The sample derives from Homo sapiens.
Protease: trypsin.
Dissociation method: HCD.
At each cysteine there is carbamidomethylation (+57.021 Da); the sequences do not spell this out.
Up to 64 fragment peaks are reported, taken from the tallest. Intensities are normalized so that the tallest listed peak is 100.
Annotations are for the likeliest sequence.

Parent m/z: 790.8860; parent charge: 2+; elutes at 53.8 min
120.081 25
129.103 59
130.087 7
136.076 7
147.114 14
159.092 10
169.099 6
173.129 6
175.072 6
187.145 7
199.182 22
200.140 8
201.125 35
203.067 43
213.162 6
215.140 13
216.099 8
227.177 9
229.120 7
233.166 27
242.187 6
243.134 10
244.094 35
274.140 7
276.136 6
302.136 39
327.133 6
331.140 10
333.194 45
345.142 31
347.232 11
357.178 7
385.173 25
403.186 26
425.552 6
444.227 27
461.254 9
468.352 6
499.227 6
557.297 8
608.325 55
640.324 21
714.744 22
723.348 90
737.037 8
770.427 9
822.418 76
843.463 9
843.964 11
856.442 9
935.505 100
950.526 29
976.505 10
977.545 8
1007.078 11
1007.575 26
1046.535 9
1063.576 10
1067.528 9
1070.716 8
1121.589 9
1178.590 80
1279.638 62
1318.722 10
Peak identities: 120.08 [F immonium]; 129.10 [y1-H2O]; 130.09 [y1-NH3]; 147.11 [y1]; 159.09 [W immonium]; 173.13 [int(VT-CO)]; 175.07 [a2]; 201.13 [int(VT)]; 203.07 [b2]; 213.16 [int(LV)]; 216.10 [int(N[+0.9840]Q-CO)]; 244.09 [int(N[+0.9840]Q)]; 274.14 [a3]; 276.14 [int(FQ)]; 302.14 [b3]; 327.13 [int(TN[+0.9840]Q-H2O)]; 333.19 [y2]; 345.14 [int(TN[+0.9840]Q)]; 357.18 [int(N[+0.9840]QL)]; 385.17 [b4-H2O]; 403.19 [b4]; 444.23 [y3-NH3]; 461.25 [y3]; 608.33 [y4]; 640.32 [y10(2+)]; 723.35 [y5]; 822.42 [y6]; 935.51 [y7]; 1046.54 [y8-NH3]; 1178.59 [y9]; 1279.64 [y10]
Possible identities:
1. SDVTN[+0.9840]QLVDFQWK, 0.85
2. SDVTNQ[+0.9840]LVDFQWK, 0.10
Localization is not certain.
Formula: C71H105N17O24; Precursor mass error: +3.5 ppm; Matched intensity: 73%; Backbone bonds with an ion: 10 of 12; Protein: COMM domain-containing protein 6 (COMMD6, Q7Z4G1); Position in protein: 13-25